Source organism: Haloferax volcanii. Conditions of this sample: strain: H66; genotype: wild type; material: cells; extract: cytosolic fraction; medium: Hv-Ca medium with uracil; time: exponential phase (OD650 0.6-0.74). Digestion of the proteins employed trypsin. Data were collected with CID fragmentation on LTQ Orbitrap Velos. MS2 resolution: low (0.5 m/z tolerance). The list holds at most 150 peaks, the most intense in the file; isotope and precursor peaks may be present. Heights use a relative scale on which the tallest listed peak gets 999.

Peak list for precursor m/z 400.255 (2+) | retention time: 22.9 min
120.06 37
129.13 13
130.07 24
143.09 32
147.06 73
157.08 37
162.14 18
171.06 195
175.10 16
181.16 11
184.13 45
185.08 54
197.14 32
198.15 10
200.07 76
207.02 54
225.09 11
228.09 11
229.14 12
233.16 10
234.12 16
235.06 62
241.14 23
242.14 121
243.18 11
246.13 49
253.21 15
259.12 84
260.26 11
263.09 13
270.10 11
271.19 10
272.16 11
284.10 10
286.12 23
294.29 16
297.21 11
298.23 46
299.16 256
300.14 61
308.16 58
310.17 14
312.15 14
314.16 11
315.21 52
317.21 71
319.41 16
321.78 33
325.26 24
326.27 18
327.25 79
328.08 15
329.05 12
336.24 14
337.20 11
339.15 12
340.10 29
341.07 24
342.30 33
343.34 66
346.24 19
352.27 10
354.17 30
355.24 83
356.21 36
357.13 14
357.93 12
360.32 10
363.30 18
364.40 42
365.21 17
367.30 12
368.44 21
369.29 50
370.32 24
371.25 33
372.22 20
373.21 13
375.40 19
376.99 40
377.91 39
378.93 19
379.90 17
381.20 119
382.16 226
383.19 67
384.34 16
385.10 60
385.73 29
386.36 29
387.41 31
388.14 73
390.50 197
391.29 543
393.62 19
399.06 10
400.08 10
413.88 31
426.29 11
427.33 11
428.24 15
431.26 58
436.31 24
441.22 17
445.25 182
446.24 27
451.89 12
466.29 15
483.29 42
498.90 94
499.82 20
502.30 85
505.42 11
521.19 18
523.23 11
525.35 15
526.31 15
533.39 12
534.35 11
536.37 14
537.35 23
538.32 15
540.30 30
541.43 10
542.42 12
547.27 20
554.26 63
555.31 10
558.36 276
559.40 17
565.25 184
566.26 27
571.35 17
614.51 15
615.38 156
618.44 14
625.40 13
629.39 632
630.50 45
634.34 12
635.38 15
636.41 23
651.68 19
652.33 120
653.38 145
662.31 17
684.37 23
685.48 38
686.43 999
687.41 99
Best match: IGAIQAVK
Confidence: 0.99
Bonds covered: 7 of 7
Protein: Probable cyclic pyranopterin monophosphate synthase (moaC, A0A558GCL6)
Position in protein: 77-84
Taxon: Haloferax volcanii
Stretches of unproven order: none
Peak labels: 130.07: y1-NH3+ | 143.09: a2+ | 147.06: y1+ | 171.06: b2+ | 242.14: b3+ | 246.13: y2+ | 299.16: y3-H2O+ | 317.21: y3+ | 355.24: b4+ | 391.29: p-H2O++ | 445.25: y4+ | 446.24: y4+ iso1 | 483.29: b5+ | 537.35: b6-NH3+ | 554.26: b6+ | 555.31: b6+ iso1 | 558.36: y5+ | 559.40: y5+ iso1 | 629.39: y6+ | 630.50: y6+ iso1 | 636.41: b7-NH3+ | 653.38: b7+ | 686.43: y7+ | 687.41: y7+ iso1